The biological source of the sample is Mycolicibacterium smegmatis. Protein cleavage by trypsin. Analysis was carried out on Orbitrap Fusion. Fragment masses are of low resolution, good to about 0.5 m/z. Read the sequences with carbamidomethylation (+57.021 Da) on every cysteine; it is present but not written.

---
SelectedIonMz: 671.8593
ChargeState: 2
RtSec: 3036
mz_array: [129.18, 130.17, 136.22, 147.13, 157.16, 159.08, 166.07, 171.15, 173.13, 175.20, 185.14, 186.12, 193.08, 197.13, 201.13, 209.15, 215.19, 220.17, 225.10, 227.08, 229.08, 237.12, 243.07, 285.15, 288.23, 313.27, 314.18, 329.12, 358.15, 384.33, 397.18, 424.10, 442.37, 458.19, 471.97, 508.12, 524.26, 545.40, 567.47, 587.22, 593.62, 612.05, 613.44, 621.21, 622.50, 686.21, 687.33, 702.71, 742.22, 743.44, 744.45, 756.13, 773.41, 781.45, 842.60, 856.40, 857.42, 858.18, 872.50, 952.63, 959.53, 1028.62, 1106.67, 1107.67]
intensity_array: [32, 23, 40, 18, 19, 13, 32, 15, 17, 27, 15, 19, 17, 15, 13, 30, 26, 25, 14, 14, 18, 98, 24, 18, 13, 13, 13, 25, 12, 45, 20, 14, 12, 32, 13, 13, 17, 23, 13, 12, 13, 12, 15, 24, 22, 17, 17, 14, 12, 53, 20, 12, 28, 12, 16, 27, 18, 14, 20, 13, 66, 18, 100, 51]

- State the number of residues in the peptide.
  Length: 11 residues.

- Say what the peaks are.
  175.20 y1+, 545.40 y4+, 773.41 y6+, 872.50 y7+, 959.53 y8+, 1106.67 y9+, 622.50 y10++, 237.12 b2+, 384.33 b3+, 157.16 y1-H2O+, 209.15 a2+, 1107.67 y9+ 13C

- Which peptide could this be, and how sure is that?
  {"VHFSVVEELQR": "99%"}

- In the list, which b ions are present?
  b2 and b3.

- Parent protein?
  Acyl-CoA dehydrogenase (MSMEI_3175, I7FLM8), residues 93 to 103.

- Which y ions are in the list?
  y1, y4, y6, y7, y8, y9 and y10.